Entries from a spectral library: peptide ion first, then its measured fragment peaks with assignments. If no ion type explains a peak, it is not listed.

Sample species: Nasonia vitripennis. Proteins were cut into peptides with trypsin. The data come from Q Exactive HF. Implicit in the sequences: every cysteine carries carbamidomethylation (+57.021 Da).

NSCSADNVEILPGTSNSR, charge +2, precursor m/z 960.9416
BEGIN PEAKS
#1 peak 1559.762 I=5 [y15+]
#2 peak 1472.733 I=5 [y14+]
#3 peak 1401.688 I=7 [y13+]
#4 peak 1286.671 I=8 [y12+]
#5 peak 1203.521 I=1 [b11+]
#6 peak 1172.630 I=8 [y11+]
#7 peak 1073.566 I=32 [y10+]
#8 peak 1072.452 I=2 [b10-H2O+]
#9 peak 977.359 I=2 [b9+]
#10 peak 944.518 I=14 [y9+]
#11 peak 848.318 I=8 [b8+]
#12 peak 831.435 I=32 [y8+]
#13 peak 831.290 I=3 [b8-NH3+]
#14 peak 830.313 I=2 [b8-H2O+]
#15 peak 749.256 I=4 [b7+]
#16 peak 732.225 I=4 [b7-NH3+]
#17 peak 718.347 I=100 [y7+]
#18 peak 701.325 I=4 [y7-NH3+]
#19 peak 700.344 I=3 [y7-H2O+]
#20 peak 635.210 I=3 [b6+]
#21 peak 621.297 I=2 [y6+]
#22 peak 502.170 I=1 [b5-H2O+]
#23 peak 463.225 I=3 [y4+]
#24 peak 434.136 I=3 [internal CSAD]
#25 peak 362.111 I=4 [b3+]
#26 peak 344.103 I=1 [b3-H2O+]
#27 peak 248.071 I=1 [internal SC]
#28 peak 202.082 I=2 [b2+]
#29 peak 175.119 I=3 [y1+]
#30 peak 133.043 I=3 [imm(C(cam))]
END PEAKS
Match confidence: 99%

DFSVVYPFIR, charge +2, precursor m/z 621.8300
BEGIN PEAKS
#1 peak 980.555 I=23 [y8+]
#2 peak 893.517 I=12 [y7+]
#3 peak 794.454 I=53 [y6+]
#4 peak 695.384 I=37 [y5+]
#5 peak 532.322 I=25 [y4+]
#6 peak 431.188 I=15 [b4-H2O+]
#7 peak 350.133 I=14 [b3+]
#8 peak 332.122 I=35 [b3-H2O+]
#9 peak 263.102 I=25 [b2+]
#10 peak 235.107 I=55 [a2+]
#11 peak 187.106 I=9 [internal SV]
#12 peak 175.119 I=22 [y1+]
#13 peak 159.112 I=10 [internal SV-CO]
#14 peak 136.075 I=52 [imm(Y)]
#15 peak 120.081 I=72 [imm(F)]
#16 peak 86.097 I=100 [imm(L/I)]
END PEAKS
Match confidence: 99%